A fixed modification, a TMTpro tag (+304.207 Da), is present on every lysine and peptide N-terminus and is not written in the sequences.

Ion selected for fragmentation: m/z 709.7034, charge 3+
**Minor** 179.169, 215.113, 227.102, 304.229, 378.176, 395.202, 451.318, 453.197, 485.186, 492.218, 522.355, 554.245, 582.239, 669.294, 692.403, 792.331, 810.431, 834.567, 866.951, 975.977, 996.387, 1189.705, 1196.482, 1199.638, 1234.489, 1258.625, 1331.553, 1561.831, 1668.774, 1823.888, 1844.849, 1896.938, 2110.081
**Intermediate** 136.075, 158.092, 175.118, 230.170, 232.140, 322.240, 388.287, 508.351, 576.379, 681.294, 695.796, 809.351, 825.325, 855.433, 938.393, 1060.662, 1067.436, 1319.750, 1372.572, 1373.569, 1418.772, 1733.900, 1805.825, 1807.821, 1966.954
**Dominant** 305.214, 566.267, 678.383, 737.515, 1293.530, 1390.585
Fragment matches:
imm Y 136.075
y1-NH3 158.092
y1 175.118
y2-NH3 215.113
int(PE) 227.102
y2 232.140
whole tag 305.214
y3-NH3 378.176
y3 395.202
int(PPEE) 453.197
int(PEEE) 485.186
y4-NH3 492.218
y5 566.267
int(PPEEE) 582.239
y6 681.294
y12^2 695.796
b1 737.515
y7-NH3 792.331
y7 809.351
b2 834.567
b10^2 866.951
y8 938.393
b4 1060.662
y9 1067.436
b5 1189.705
y10 1196.482
y11 1293.530
y12-H2O 1372.572
y12-NH3 1373.569
y12 1390.585
b8 1561.831
Plausible peptides:
1. KPPEEEQDGNYGR (0.99)
PTMs: only the fixed ones
Monoisotopic mass: 2126.0889 Da
Intensity explained: 68%
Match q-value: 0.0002
Protein match: Sciellin (Scel, Q9EQG3)
Precursor neutral mass: 2126.088 Da

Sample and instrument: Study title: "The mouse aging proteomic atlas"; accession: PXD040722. The sample comes from Mus musculus. Sample details: strain: C57BL/6J; genotype: wild type; mixed in run: ages 6, 15, 24 and 30 months. Protease for the digest: trypsin. The data come from Orbitrap Fusion Lumos.